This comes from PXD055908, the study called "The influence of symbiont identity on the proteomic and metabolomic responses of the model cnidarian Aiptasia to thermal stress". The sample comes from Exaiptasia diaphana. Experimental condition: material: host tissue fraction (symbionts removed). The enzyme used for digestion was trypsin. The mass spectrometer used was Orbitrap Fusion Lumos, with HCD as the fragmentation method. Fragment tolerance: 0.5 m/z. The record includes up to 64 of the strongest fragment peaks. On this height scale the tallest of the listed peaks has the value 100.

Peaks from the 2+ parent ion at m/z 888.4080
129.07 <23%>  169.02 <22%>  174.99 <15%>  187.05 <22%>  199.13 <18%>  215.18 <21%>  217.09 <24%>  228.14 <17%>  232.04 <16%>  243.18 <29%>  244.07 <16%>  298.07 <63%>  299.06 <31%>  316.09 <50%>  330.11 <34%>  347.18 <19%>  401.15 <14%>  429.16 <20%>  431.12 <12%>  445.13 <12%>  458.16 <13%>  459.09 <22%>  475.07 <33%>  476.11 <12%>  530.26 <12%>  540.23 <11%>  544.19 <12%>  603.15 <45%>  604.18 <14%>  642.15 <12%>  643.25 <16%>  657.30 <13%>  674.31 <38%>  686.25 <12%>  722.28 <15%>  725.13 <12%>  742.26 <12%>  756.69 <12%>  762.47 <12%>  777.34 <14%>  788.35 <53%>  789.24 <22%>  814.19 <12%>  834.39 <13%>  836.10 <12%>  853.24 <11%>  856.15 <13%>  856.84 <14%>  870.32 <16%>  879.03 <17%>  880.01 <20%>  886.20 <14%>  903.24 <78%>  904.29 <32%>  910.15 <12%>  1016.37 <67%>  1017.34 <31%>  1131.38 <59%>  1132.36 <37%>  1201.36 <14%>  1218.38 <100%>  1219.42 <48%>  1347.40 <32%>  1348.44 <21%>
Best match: VSELESDLDNAQQD(+57.02)R, likely, 75%
Ion assignments: 1218.38 y10 | 903.24 y7 | 1016.37 y8 | 298.07 b3-18 | 1131.38 y9 | 788.35 y6 | 316.09 b3 | 1219.42 y10 M+1 | 603.15 y4 | 674.31 y5 or y11^2+ | 1132.36 y9 M+1 | 475.07 y3 | 1347.40 y11 | 904.29 y7 M+1 | 1017.34 y8 M+1 | 169.02 b2-18 | 187.05 b2 | 789.24 y6 M+1 | 1348.44 y11 M+1 | 429.16 b4 | 347.18 y2 | 174.99 y1 | 1201.36 y10-17 | 401.15 a4 | 604.18 y4 M+1 | 458.16 y3-17 | 476.11 y3 M+1 | 742.26 b7-18 | 530.26 a5 | 540.23 b5-18